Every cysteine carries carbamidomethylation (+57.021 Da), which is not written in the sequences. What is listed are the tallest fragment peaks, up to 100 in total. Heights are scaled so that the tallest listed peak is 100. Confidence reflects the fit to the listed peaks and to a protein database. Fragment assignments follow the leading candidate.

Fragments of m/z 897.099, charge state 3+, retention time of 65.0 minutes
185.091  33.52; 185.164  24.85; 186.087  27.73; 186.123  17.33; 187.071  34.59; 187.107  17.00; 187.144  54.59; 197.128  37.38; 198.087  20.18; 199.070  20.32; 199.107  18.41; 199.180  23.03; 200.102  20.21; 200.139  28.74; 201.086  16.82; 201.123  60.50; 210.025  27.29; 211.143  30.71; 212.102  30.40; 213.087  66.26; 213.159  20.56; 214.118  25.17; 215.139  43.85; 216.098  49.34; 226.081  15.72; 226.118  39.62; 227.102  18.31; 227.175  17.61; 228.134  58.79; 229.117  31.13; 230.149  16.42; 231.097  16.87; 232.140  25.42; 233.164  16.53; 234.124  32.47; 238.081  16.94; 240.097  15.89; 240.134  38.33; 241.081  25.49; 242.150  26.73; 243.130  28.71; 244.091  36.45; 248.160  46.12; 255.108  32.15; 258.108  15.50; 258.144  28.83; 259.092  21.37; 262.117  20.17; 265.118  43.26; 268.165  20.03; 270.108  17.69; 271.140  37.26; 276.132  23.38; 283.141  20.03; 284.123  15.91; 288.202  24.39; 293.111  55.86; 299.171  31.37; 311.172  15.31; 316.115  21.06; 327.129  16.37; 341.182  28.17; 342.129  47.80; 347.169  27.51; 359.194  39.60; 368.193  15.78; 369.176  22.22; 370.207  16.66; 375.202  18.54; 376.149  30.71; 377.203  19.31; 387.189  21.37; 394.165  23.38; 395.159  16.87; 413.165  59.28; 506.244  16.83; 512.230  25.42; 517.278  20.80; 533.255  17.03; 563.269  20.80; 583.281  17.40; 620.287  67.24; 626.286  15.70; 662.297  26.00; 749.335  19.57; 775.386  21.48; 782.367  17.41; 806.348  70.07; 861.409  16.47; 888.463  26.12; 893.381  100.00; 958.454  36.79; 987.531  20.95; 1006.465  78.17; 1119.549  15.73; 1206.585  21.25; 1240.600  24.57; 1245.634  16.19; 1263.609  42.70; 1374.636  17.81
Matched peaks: 200.102 -> internal GAA | 226.081 -> internal GEG-H2O | 230.149 -> y2-H2O | 240.134 -> internal GSI-H2O | 242.150 -> internal AVA | 244.091 -> internal GEG | 248.160 -> y2 | 258.144 -> internal GSI | 271.140 -> b3 | 276.132 -> internal AFG | 299.171 -> internal AVQ | 311.172 -> internal VNP | 316.115 -> internal DEA | 327.129 -> internal NPD | 342.129 -> internal PDE | 347.169 -> internal AFGA | 359.194 -> y3-H2O | 368.193 -> b4 | 370.207 -> internal AAVQ | 375.202 -> internal VAFG | 377.203 -> y3 | 387.189 -> internal LSGE | 413.165 -> internal PDEA | 506.244 -> y4 | 563.269 -> y5 | 620.287 -> y6 | 749.335 -> y7 | 782.367 -> b8 | 806.348 -> y8 | 893.381 -> y9 | 1006.465 -> y10 | 1119.549 -> y11 | 1206.585 -> y12 | 1263.609 -> y13 | 1374.636 -> y14-NH3
Peptide call: GVNPDEAVAFGAAVQGSILSGEGGEETK (confident, 99%)
Modifications: none | Chemical formula: C114H181N31O44 | Calculated monoisotopic mass: 2688.2879 Da | Bonds covered: 15 of 27 | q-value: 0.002 | Precursor neutral mass: 2688.275 Da | Residues whose order the peaks leave open: G1-N3, D5-V8, A9-Q15, T27-K28

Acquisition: Proteins were subjected to digestion with trypsin. Fragmentation by HCD.